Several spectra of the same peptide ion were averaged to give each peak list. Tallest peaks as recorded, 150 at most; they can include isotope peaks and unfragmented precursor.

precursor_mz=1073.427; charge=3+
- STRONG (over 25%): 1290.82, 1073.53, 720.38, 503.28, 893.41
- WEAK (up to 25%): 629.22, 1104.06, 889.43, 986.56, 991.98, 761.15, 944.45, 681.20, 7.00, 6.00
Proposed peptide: NASNDGSEGM[Oxidation]LGAGTGMDANGGNGNM[Oxidation]SSEEQAR (less likely, 20%); alternatively NASNDGSEGM[Oxidation]LGAGTGM[Oxidation]DANGGNGNMSSEEQAR (less likely, 20%); alternatively NASNDGSEGMLGAGTGM[Oxidation]DANGGNGNM[Oxidation]SSEEQAR (less likely, 20%)
Annotation (best match): 503.28 y4, 629.22 b7-NH3

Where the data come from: The sample originates from Escherichia coli. Fragmentation by HCD. MS2 resolution: low (0.5 m/z tolerance).